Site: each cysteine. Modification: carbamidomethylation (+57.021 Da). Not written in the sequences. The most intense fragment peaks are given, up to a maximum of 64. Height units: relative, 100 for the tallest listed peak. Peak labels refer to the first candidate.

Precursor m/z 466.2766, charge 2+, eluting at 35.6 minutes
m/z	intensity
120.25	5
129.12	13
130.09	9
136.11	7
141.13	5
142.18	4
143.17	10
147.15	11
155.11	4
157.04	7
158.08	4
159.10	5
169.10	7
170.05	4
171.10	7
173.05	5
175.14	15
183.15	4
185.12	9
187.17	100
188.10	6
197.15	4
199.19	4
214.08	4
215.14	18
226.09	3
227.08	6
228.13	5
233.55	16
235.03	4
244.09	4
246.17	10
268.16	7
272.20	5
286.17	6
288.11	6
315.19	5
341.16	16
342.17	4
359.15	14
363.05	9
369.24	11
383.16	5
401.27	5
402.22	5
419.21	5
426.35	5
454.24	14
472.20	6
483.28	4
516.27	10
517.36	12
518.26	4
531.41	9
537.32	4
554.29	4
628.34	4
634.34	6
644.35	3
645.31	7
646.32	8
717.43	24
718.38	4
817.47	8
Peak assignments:
ion	m/z
y1-18	129.12
y1	147.15
a2	187.17
b2-18	197.15
b2	215.14
y2	246.17
b3-18	268.16
b3	286.17
y3-18	341.16
y3 or y7^2	359.15
b4-18	383.16
b4	401.27
b5-18	454.24
b5	472.20
y5	531.41
y6-18	628.34
y6	646.32
y7	717.43
y7 13C	718.38
Leading candidate: TLADATIVK
Probability correct: 0.99
Modifications: none
Formula: C41H74N10O14
Intensity explained: 50%
Backbone bonds with an ion: 6 of 8
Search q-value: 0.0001
Measured neutral mass: 930.539 Da
Stretches of unproven order: T1-L2, T6-I7

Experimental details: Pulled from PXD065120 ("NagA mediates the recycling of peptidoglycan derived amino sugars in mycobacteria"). This one is from Mycolicibacterium smegmatis. Recorded for this sample: material: whole cells; medium: Middlebrook 7H9; time: mid-exponential phase (OD600 0.8); genotype: nagA deletion mutant. Digestion of the proteins employed trypsin. Note that the instrument was Orbitrap Fusion. Expect fragment mass errors of up to 0.5 m/z.